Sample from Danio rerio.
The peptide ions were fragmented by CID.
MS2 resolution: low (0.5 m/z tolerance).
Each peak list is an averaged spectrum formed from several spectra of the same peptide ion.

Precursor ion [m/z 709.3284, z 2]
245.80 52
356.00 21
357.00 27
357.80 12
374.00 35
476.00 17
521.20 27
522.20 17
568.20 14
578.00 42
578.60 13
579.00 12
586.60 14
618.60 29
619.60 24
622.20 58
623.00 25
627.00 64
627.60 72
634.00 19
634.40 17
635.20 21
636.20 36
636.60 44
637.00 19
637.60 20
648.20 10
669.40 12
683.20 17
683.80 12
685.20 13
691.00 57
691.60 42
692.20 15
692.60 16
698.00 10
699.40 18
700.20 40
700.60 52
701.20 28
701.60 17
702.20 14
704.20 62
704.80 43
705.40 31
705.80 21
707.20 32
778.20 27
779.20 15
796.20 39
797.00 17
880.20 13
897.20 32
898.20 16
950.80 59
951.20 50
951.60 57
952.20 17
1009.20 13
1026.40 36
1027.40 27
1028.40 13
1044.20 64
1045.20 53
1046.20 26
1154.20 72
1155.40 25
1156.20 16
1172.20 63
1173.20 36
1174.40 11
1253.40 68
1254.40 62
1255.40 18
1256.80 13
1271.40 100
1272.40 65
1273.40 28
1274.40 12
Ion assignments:
- 245.80: y2
- 374.00: y3
- 521.20: y4
- 622.20: y5
- 796.20: b7
- 897.20: b8
- 1044.20: b9
- 1172.20: b10
- 1271.40: b11
- 356.00: y3-H2O
- 357.00: y3-NH3
- 778.20: b7-H2O
- 880.20: b8-NH3
- 700.20: parent-H2O(2+)
- 779.20: b7-H2O iso1
- 898.20: b8 iso1
- 1173.20: b10 iso1
- 1272.40: b11 iso1
Best candidate: EWGSHAQTFQVQ
Probability correct: 99%
Other contenders: none found
Modified residues: none
Elemental formula: C63H88N18O20
Theoretical neutral mass: 1416.6422 Da
Cleavages seen: 5 of 11
Stretches of unproven order: E1-Q7